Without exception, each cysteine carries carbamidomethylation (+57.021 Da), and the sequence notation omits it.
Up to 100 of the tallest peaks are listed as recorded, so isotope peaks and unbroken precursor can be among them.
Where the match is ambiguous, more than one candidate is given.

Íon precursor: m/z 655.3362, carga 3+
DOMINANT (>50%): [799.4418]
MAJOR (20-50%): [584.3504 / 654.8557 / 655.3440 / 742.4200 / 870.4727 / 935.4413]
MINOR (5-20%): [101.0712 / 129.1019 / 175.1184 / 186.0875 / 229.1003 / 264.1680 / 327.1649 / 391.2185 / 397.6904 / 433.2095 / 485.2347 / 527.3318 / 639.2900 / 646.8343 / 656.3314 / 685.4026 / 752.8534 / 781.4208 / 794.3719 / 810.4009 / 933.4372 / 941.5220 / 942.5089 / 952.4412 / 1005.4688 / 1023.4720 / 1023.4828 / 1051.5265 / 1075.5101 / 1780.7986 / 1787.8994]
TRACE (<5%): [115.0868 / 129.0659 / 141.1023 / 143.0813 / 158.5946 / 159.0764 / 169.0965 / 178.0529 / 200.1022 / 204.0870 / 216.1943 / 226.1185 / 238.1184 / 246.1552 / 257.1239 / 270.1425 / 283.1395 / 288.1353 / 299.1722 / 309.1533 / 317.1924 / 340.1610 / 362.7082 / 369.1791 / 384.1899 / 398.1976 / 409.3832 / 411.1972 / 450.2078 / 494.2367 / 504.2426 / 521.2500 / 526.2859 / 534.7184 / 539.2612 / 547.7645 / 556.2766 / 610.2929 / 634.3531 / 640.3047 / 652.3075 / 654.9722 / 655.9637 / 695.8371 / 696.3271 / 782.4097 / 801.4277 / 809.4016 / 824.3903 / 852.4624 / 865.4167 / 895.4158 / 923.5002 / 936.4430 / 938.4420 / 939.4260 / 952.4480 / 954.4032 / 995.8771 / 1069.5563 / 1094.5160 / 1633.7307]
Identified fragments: 799.44 [y9] | 870.47 [y10] | 584.35 [y6] | 742.42 [y8] | 1023.48 [b14] | 527.33 [y5] | 485.23 [b6] | 941.52 [y11] | 685.40 [y7] | 1005.47 [b14-H2O] | 175.12 [y1] | 327.16 [b4] | 264.17 [y5++] | 186.09 [int. AGG] | 781.42 [y9-H2O] | 101.07 [int. AG-CO] | 391.22 [y9-H2O++] | 1787.90 [y23-H2O] | 952.45 [b13] | 317.19 [y3] | 169.10 [int. PA] | 852.46 [y10-H2O] | 895.42 [b12] | 115.09 [int. AA-CO] | 200.10 [int. AGA] | 246.16 [y2] | 238.12 [b3-H2O] | 923.50 [y11-H2O] | 129.07 [int. AG] | 159.08 [b2] | 824.39 [b11] | 1094.52 [b15] | 257.12 [int. GAGA] | 384.19 [b5] | 309.15 [b4-H2O] | 143.08 [int. AA] | 283.14 [int. AGGP] | 556.28 [b7] | 141.10 [int. PA-CO] | 652.31 [b9-H2O] | 362.71 [y8-H2O++] | 226.12 [int. PAG] | 526.29 [y13-H2O++] | 299.17 [a4] | 782.41 [y9-NH3]
Suggested sequence: ASPAGTAGGPGAGAAAGGTGPLAAR, 99%
Formula: C81H134N28O29
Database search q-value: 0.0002
Species: Homo sapiens
Measured neutral mass: 1962.987 Da
Order not fixed by the main ion series: A1-S2, P3-A4, G8-G11, P21-L22

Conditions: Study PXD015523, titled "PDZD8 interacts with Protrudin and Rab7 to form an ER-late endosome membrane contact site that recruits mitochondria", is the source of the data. Organism of origin: Homo sapiens. Sample details: strain: HCT116; material: cells; treatment: DSP crosslinking; extract: immunoprecipitation, on-bead tryptic digest. Protease used: trypsin. Data were collected on Q Exactive Plus. The software merged each recognised isotope cluster into one peak at charge 1.